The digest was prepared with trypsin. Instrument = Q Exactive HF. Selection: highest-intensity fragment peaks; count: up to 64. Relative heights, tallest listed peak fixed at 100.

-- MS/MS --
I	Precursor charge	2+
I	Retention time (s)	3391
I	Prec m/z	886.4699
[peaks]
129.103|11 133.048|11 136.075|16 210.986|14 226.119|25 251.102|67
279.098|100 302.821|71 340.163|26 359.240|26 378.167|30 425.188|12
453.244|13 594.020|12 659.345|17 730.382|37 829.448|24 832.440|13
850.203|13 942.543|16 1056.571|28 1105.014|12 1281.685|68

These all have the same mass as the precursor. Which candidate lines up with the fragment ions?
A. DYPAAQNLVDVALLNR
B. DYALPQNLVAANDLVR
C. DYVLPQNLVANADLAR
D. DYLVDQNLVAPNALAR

Answer: C (DYVLPQNLVANADLAR). Looking at matched b and y ions, we get 1 for A, 1 for B, 9 for C and 3 for D.

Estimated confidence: almost certain
Identified fragments: y(3) (359.240) | y(6) (659.345) | y(7) (730.382) | y(8) (829.448) | y(9) (942.543) | y(10) (1056.571) | y(12) (1281.685) | b(2) (279.098) | b(3) (378.167) | a(2) (251.102) | PQ internal (226.119) | PQN internal (340.163) | LPQN internal (453.244) | imm. Y (136.075)